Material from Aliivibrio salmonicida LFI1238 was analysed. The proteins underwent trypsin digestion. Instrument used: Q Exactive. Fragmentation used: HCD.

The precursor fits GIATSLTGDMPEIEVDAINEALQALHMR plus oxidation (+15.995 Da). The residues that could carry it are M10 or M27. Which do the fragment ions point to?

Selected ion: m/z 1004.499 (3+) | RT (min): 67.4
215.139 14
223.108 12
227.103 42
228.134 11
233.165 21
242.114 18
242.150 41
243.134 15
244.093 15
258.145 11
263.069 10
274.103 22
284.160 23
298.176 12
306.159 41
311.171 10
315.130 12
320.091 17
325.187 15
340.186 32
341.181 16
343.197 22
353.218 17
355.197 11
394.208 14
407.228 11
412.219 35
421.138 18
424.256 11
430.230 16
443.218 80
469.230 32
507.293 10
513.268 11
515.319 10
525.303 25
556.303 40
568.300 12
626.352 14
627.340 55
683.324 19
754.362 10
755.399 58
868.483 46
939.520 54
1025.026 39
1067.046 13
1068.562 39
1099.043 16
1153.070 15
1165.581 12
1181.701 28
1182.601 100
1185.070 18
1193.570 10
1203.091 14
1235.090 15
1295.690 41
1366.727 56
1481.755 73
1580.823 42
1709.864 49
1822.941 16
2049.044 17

It is on M10, making the peptide GIATSLTGDM(ox)PEIEVDAINEALQALHMR. Take y3 at 443.218, y10 at 1182.601 and y13 at 1481.755: this evidence fits M10 and not M27.

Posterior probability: 0.99
Fragment ions:
- y2, 306.16
- y3, 443.22
- y4, 556.30
- y5, 627.34
- y6, 755.40
- y7, 868.48
- y8, 939.52
- y9, 1068.56
- y10, 1182.60
- y11, 1295.69
- y12, 1366.73
- y13, 1481.76
- y14, 1580.82
- y15, 1709.86
- y16, 1822.94
- y18, 2049.04
- y18^2, 1025.03
- y22^2, 1235.09
- b3, 242.15
- b4, 343.20
- b5, 430.23
- y10-NH3, 1165.58
- y22-CH4SO^2, 1203.09
- b4-H2O, 325.19
- b5-H2O, 412.22
- b6-H2O, 525.30
- b7-H2O, 626.35
- int. LT, 215.14
- int. PE, 227.10
- int. IN, 228.13
- int. EI, 243.13
- int. NE, 244.09
- int. DM(ox), 263.07
- int. TGD, 274.10
- int. NEA, 315.13
- int. GDM(ox), 320.09
- int. PEI, 340.19
- int. TGDM(ox), 421.14
- int. PEIE, 469.23
- int. PEIEV, 568.30
- int. PEIEVD, 683.32